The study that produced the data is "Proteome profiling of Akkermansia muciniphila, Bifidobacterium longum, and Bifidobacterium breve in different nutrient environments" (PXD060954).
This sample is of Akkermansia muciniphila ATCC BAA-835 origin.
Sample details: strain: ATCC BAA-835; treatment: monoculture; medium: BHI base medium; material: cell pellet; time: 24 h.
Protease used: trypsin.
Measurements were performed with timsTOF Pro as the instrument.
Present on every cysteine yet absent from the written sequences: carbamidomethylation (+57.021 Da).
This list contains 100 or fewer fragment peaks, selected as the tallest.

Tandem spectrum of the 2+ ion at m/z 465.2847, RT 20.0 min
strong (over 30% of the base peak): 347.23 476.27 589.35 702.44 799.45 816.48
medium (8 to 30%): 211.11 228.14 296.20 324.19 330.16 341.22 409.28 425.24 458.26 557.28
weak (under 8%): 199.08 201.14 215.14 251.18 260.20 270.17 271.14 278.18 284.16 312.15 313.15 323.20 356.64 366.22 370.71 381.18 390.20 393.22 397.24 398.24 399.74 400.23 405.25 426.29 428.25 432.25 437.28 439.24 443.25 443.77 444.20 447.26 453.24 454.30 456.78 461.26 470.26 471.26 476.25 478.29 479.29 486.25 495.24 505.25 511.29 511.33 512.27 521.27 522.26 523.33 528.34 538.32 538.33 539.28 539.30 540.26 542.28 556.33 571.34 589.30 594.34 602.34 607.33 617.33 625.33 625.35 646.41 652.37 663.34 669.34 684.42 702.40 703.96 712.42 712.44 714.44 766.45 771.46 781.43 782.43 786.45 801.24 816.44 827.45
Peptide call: INLLESLK
Certainty: 99%
Modified residues: none
Chemical formula: C42H76N10O13
Explained intensity: 71%
Bond coverage: 6 of 7
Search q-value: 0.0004
Source protein: DNA repair protein RecN (Amuc_0877, B2UQH5)
Residues: 306-313
Taxon: Akkermansia muciniphila
Neutral mass: 928.555 Da
Order not fixed by the main ion series: L7-K8
Fragment matches:
  816.48 y7
  702.44 y6
  589.35 y5
  799.45 y7-NH3
  476.27 y4
  347.23 y3
  330.16 int. LES
  458.26 y4-H2O
  228.14 b2
  341.22 b3
  211.11 b2-NH3
  324.19 b3-NH3
  260.20 y2
  443.25 int. LLES
  652.37 b6-H2O
  312.15 int. LES-H2O
  571.34 y5-H2O
  399.74 y7-H2O++
  400.23 y7-NH3++
  437.28 b4-NH3
  454.30 b4